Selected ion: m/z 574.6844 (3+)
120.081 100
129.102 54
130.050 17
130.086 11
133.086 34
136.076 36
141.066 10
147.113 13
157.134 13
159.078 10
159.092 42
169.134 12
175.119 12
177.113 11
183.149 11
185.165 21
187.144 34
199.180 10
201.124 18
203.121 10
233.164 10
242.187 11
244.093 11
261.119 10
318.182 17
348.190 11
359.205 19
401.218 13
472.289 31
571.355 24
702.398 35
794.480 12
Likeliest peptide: KPLLLNDLLMVLSPR (90%)
PTMs: none; Precursor error: +2.3 ppm; Matched intensity: 20%; Cleavages seen: 6 of 14; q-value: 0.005; Order not shown by the fragments: K1-D7, S13-P14
Annotation:
120.081 100 none
129.102 54 none
130.050 17 none
130.086 11 none
133.086 34 none
136.076 36 none
141.066 10 none
147.113 13 none
157.134 13 none
159.078 10 none
159.092 42 none
169.134 12 none
175.119 12 y(1)
177.113 11 none
183.149 11 none
185.165 21 none
187.144 34 none
199.180 10 none
201.124 18 none
203.121 10 none
233.164 10 none
242.187 11 none
244.093 11 none
261.119 10 none
318.182 17 none
348.190 11 none
359.205 19 y(3)
401.218 13 none
472.289 31 y(4)
571.355 24 y(5)
702.398 35 y(6)
794.480 12 b(7)

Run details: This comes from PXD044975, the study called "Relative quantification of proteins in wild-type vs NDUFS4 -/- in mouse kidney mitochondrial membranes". The sample is from Mus musculus. The study examines how loss of complex I subunit NDUFS4, in a mouse model of Leigh syndrome, affects complex I structure, assembly and function. This dataset gives label-free relative quantification of proteins in kidney mitochondrial membranes from wild-type and ndufs4 knockout littermates, with repeated injections of one sample per genotype. Sample details: material: kidney mitochondrial membranes; genotype: Ndufs4 knockout (-/-); health: Leigh syndrome model; time: age 4-5 weeks. The proteins were cleaved with trypsin. How were the spectra acquired? On Q Exactive HF, using HCD.